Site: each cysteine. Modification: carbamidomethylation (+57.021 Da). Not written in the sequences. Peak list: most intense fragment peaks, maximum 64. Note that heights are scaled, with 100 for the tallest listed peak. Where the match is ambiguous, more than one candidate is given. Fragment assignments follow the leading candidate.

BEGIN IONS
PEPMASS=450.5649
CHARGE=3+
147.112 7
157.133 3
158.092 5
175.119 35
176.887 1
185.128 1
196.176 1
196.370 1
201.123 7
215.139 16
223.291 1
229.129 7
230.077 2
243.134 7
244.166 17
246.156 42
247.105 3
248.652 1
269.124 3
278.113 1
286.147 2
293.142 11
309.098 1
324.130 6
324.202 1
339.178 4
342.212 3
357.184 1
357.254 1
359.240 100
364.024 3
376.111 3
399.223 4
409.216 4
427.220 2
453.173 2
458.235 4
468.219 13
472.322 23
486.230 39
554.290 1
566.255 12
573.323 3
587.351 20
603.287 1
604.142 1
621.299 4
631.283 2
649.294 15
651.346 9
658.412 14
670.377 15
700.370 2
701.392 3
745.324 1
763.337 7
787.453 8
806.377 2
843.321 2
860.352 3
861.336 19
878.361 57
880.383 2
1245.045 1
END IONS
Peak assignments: {"y3": 359.240, "b7": 878.361, "y2": 246.156, "b4": 486.230, "y1": 175.119, "y4": 472.322, "y5": 587.351, "b7-NH3": 861.336, "b5": 649.294, "b4-H2O": 468.219, "b6": 763.337, "y2-NH3": 229.129, "y1-NH3": 158.092, "a4": 458.235, "b3-H2O": 339.178, "a5": 621.299, "y3-NH3": 342.212, "y6": 701.392, "b7-H2O": 860.352, "b2-NH3": 269.124, "int(LA-CO)": 157.133, "int(ND)": 230.077, "b2": 286.147, "b5-H2O": 631.283, "int(YN)": 278.113, "b6-H2O": 745.324, "b3": 357.184, "int(LA)": 185.128}
Proposed peptides:
- ERAEYNDLLAR (99%)
Modifications: none
Formula: C57H92N18O20
Error: -0.5 ppm
Share of listed intensity explained: 70%
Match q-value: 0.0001
Order not fixed by the main ion series: E1-R2

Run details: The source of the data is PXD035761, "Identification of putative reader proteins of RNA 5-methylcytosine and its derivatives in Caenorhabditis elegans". The sample was prepared from Caenorhabditis elegans. Conditions of this sample: material: whole worm lysate, RNA bait pulldown; time: gravid adult; medium: NGM plates with E. coli HB101. For digestion, trypsin was used. The mass spectrometer used for acquisition was Q Exactive. Fragments with a clear isotope pattern were recalculated as singly charged ions.